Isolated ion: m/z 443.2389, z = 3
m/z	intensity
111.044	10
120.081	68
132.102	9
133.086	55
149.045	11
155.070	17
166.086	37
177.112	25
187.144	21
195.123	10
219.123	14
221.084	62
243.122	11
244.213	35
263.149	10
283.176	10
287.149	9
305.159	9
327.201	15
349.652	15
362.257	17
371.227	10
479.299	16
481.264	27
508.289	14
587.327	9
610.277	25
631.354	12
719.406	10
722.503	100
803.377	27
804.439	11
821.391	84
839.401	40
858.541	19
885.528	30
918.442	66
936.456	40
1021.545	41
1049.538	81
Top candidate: EHERSISPLLF
Match confidence: strong, 90%
Lower-ranked matches: none in contention
Molecular formula: C60H94N16O18
Explained intensity: 41%
Cleavages seen: 4 of 10
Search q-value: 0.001
Protein: DNA polymerase kappa (POLK, Q9UBT6)
Residues: 243-253
Observed mass: 1326.695 Da
Annotated peaks:
111.044	10	?
120.081	68	F immonium
132.102	9	?
133.086	55	?
149.045	11	?
155.070	17	?
166.086	37	y1
177.112	25	?
187.144	21	?
195.123	10	?
219.123	14	?
221.084	62	?
243.122	11	?
244.213	35	?
263.149	10	?
283.176	10	?
287.149	9	?
305.159	9	?
327.201	15	?
349.652	15	?
362.257	17	?
371.227	10	?
479.299	16	?
481.264	27	?
508.289	14	?
587.327	9	?
610.277	25	?
631.354	12	?
719.406	10	?
722.503	100	?
803.377	27	?
804.439	11	?
821.391	84	b7-H2O
839.401	40	b7
858.541	19	?
885.528	30	?
918.442	66	b8-H2O
936.456	40	b8
1021.545	41	a9
1049.538	81	b9

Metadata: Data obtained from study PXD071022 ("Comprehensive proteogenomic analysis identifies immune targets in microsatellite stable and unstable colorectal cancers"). Organism of origin: Homo sapiens. The sample: material: primary tumor tissue (colon); clinical group: colorectal adenocarcinoma; extract: HLA class I peptides (W6/32 immunoprecipitation). Enzyme: none (no digestion step). Data acquired on Orbitrap Ascend.